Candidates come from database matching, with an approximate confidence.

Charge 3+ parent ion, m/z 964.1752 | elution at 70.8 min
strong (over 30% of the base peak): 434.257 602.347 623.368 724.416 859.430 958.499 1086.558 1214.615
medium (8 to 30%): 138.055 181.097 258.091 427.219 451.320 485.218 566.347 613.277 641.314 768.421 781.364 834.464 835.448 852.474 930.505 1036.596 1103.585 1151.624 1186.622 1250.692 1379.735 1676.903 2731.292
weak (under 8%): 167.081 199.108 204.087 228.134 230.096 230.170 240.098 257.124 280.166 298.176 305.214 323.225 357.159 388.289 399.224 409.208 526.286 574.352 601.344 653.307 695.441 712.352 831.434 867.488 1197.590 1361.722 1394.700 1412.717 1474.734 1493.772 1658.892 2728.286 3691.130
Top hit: [+304.2071]-EPAPC[+57.0215]VQQPTVEVN[+0.9840]ALQTGDK[+304.2071]
Conf.: firm, 99%
Competing matches: -
PTMs: a TMTpro tag on the N-terminus, carbamidomethylation on C5, deamidation on N14 and a TMTpro tag on K21
Calculated mass: 2889.5039 Da
Mass error: -0.1 ppm
Intensity explained: 88%
Backbone bonds with an ion: 16 of 20
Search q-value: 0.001
Taxon: Rattus norvegicus
Precursor neutral mass: 2889.504 Da
Residues whose order the peaks leave open: P2-A3, P4-C5, P9-T10, A15-L16
Fragment ions: int(PT-H2O) = 181.097, int(PT) = 199.108, int(VQ) = 228.134, int(PC[+57.0215]-CO) = 230.096, int(QQ) = 257.124, int(PC[+57.0215]) = 258.091, int(PTV-H2O) = 280.166, int(PTV) = 298.176, intact tag = 305.214, int(PC[+57.0215]V) = 357.159, int(VN[+0.9840]AL) = 399.224, int(PTVE) = 427.219, b1 = 434.257, y1 = 451.320, int(PC[+57.0215]VQ) = 485.218, int(PTVEV) = 526.286, y2 = 566.347, a3 = 574.352, b3 = 602.347, int(PC[+57.0215]VQQ) = 613.277, y3 = 623.368, int(PTVEVN[+0.9840]) = 641.314, int(PAPC[+57.0215]VQ) = 653.307, y4 = 724.416, a5 = 831.434, y5-H2O = 834.464, y5-NH3 = 835.448, y5 = 852.474, b5 = 859.430, a6 = 930.505, b6 = 958.499, y7 = 1036.596, b7 = 1086.558, y8 = 1151.624, a8 = 1186.622, b8-NH3 = 1197.590, b8 = 1214.615, y9 = 1250.692, y10-H2O = 1361.722, y10 = 1379.735, b10-H2O = 1394.700, b10 = 1412.717, b11-H2O = 1493.772, y13-H2O = 1658.892, y13 = 1676.903

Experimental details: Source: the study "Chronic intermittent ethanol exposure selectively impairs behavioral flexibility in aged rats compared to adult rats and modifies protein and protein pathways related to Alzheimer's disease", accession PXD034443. Organism(s): Rattus norvegicus. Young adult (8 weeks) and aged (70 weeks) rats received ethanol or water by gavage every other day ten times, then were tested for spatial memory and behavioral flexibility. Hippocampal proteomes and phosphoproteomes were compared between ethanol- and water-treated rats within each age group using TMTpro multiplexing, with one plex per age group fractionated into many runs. Enzyme used for proteolysis: trypsin. Data were collected on Q Exactive HF.